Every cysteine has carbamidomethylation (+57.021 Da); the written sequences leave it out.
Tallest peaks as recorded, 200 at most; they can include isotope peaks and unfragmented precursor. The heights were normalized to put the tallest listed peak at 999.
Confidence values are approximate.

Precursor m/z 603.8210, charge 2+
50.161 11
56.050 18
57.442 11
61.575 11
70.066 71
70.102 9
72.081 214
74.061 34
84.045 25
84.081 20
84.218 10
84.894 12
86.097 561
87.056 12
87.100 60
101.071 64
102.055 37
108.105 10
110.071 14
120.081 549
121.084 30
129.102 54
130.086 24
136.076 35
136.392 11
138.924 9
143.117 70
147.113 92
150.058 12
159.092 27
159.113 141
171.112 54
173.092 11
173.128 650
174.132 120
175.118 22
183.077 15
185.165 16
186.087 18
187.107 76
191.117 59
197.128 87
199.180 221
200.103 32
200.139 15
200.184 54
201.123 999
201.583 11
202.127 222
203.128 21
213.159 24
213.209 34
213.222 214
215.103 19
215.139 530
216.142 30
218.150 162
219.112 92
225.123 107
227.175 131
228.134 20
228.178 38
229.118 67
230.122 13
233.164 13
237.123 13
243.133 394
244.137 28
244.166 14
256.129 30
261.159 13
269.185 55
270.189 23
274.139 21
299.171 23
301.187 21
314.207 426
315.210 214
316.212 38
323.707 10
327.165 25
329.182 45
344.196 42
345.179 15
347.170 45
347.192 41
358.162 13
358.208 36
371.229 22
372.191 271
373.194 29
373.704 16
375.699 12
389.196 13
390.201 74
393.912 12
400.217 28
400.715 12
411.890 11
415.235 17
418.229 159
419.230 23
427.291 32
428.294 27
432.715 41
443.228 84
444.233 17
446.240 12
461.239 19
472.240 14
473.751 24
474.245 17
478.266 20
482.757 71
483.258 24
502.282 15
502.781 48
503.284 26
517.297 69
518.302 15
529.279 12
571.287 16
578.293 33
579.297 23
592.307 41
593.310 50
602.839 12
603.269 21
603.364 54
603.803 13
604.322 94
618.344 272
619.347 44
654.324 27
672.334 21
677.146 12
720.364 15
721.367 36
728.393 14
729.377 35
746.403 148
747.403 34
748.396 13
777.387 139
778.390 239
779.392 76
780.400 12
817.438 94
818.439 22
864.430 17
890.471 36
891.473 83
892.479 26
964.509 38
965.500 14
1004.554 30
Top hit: ELFAQTVAEAK 0.99
Cleavages seen: 9 of 10
Source protein: Phosphoglycerate kinase (CNAG_03358, J9VQN8)
Measured neutral mass: 1205.627 Da
Fragment ions:
- 72.081: imm V
- 74.061: imm T
- 84.045: imm E-H2O
- 84.081: imm K-NH3
- 86.097: imm L/I
- 87.100: imm L/I isotope
- 101.071: imm Q
- 102.055: a1
- 120.081: imm F
- 121.084: imm F isotope
- 129.102: y1-H2O
- 130.086: y1-NH3
- 143.117: internal VA-CO
- 147.113: y1
- 171.112: internal VA
- 191.117: internal FA-CO
- 200.103: internal AQ
- 200.139: y2-H2O
- 201.123: y2-NH3
- 202.127: y2-NH3 isotope
- 203.128: y2-NH3 2nd isotope
- 215.139: a2
- 216.142: a2 isotope
- 218.150: y2
- 219.112: internal FA
- 225.123: b2-H2O
- 233.164: internal LF-CO
- 243.133: b2
- 244.137: b2 isotope
- 261.159: internal LF
- 329.182: y3-H2O
- 347.170: internal FAQ
- 347.192: y3
- 372.191: b3-H2O
- 373.194: b3-H2O isotope
- 373.704: y7++
- 390.201: b3
- 400.217: y4-H2O
- 418.229: y4
- 419.230: y4 isotope
- 443.228: b4-H2O
- 444.233: b4-H2O isotope
- 461.239: b4
- 473.751: y9-H2O++
- 474.245: y9-NH3++
- 482.757: y9++
- 483.258: y9++ isotope
- 517.297: y5
- 518.302: y5 isotope
- 571.287: b5-H2O
- 618.344: y6
- 619.347: y6 isotope
- 672.334: b6-H2O
- 728.393: y7-H2O
- 729.377: y7-NH3
- 746.403: y7
- 747.403: y7 isotope
- 817.438: y8
- 818.439: y8 isotope
- 964.509: y9

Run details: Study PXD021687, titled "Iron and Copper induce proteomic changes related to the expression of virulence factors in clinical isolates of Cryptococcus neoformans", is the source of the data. The analysed material came from Cryptococcus neoformans VNI. Sample details: strain: clinical isolate 2807 (VNI); material: cytoplasmic protein extract of yeast cells; medium: minimal medium. Protease: trypsin. The mass spectrometer was Q Exactive HF.